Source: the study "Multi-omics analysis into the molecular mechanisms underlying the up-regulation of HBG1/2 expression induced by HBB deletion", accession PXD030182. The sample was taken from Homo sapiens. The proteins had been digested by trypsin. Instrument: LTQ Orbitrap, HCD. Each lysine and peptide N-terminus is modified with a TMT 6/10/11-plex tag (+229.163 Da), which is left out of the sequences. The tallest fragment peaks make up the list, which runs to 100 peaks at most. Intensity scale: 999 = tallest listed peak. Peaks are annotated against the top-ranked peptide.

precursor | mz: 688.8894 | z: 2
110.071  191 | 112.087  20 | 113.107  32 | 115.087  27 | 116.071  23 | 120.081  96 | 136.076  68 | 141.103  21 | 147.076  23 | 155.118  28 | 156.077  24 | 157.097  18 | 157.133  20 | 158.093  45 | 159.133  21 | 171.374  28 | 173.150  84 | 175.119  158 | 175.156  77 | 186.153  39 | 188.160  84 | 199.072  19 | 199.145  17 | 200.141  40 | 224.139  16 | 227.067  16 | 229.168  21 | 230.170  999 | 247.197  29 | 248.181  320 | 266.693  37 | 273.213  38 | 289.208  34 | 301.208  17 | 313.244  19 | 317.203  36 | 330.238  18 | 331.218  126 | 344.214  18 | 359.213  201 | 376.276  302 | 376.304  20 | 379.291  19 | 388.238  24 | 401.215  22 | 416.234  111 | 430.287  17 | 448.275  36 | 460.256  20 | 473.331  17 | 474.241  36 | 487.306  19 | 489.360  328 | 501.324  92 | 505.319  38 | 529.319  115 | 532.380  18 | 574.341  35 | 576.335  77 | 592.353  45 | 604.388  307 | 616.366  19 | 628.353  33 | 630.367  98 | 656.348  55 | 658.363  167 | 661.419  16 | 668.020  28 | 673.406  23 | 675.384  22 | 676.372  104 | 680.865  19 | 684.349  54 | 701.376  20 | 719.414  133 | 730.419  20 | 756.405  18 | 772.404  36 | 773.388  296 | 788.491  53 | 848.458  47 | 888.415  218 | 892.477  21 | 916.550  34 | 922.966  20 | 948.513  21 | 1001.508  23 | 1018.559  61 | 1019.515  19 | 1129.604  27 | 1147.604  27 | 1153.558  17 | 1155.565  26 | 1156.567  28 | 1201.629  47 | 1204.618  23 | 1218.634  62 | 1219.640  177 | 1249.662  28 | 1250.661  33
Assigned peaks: 376.28 y1+ +K, 489.36 y2+ +L, 604.39 y3+ +D, 719.41 y4+ +N[Deamidated], 848.46 y5+ +E, 1018.56 y7+ +GL, 359.21 b1+ +E, 416.23 b2+ +G, 529.32 b3+ +L, 658.36 b4+ +E, 773.39 b5+ +N[Deamidated], 888.42 b6+ +D, 1001.51 b7+ +L, 331.22 a1+, 388.24 a2+, 501.32 a3+, 630.37 a4+, 230.17 tag ion
Sequences that fit:
1. EGLEN[Deamidated]DLK	secure
Modifications: deamidation on N5
Monoisotopic mass: 1375.7601 Da
Share of listed intensity explained: 52%
Backbone bonds with an ion: 7 of 7
Species: Homo sapiens
Precursor neutral mass: 1375.764 Da